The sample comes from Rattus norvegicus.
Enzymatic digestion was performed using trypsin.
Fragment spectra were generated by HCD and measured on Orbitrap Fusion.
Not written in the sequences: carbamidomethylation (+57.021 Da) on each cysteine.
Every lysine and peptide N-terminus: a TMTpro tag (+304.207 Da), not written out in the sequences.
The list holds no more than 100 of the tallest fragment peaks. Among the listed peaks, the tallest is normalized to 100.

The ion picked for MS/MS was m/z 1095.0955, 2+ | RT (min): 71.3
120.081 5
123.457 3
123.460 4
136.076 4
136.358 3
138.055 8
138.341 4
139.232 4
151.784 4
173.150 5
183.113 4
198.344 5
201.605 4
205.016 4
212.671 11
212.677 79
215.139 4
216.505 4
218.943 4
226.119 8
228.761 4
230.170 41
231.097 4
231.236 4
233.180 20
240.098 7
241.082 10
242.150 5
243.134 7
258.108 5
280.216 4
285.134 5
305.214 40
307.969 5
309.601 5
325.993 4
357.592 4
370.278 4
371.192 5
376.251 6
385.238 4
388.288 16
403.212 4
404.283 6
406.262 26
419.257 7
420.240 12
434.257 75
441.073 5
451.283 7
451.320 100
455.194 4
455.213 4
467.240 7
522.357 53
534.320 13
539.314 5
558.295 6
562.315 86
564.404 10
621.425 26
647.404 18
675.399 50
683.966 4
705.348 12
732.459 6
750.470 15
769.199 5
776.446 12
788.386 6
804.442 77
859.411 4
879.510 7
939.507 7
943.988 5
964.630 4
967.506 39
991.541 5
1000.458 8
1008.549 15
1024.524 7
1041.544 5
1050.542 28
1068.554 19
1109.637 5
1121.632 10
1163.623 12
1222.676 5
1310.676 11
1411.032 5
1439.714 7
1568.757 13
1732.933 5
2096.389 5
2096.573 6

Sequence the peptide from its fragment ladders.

From precursor m/z 1095.0955 and charge 2+, the neutral mass comes to 2188.176 Da.

Reading the y ions from the C-terminus, with water plus a proton (19.018) as the start:
y1 451.320: +432.302 = K(+304.21)
y2 522.357: +71.037 = A
y3 621.425: +99.068 = V
y4 750.470: +129.045 = E
y5 879.510: +129.040 = E
y6 1008.549: +129.039 = E
y7 1121.632: +113.083 = L/I
y8 1222.676: +101.044 = T
MH+ minus the last y ion: 966.51 = an unassigned stretch

In the b series, reading runs from the N-terminus and begins at a proton (1.007):
b1 434.257: +433.250 = E with the terminal +304.21
b2 562.315: +128.058 = Q
b3 675.399: +113.084 = L/I
b4 804.442: +129.043 = E
b5 967.506: +163.064 = Y
b6 1068.554: +101.048 = T
b8 1310.676: +242.122 = a gap that fits E + L/I (order open)
b9 1439.714: +129.038 = E
b10 1568.757: +129.043 = E
MH+ - H2O - last b ion: 602.42 = an unassigned stretch

Peptide match EQLEYTIEEEVAK; calc. mass 2188.176 Da. Note that the steps do not separate L from I.

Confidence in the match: near certain
Fragment assignments: imm. Y (136.08); int. TI (215.14); int. QL (242.15); int. LE (243.13); intact tag (305.21); int. QLE (371.19); a1 (406.26); b1 (434.26); y1 (451.32); y2 (522.36); a2 (534.32); b2 (562.32); y3 (621.43); a3 (647.40); b3 (675.40); y4-18 (732.46); y4 (750.47); a4 (776.45); b4 (804.44); y5 (879.51); a5 (939.51); b5 (967.51); y6 (1008.55); b6-18 (1050.54); b6 (1068.55); y7 (1121.63); b7-18 (1163.62); y8 (1222.68); b8 (1310.68); b9 (1439.71); b10 (1568.76)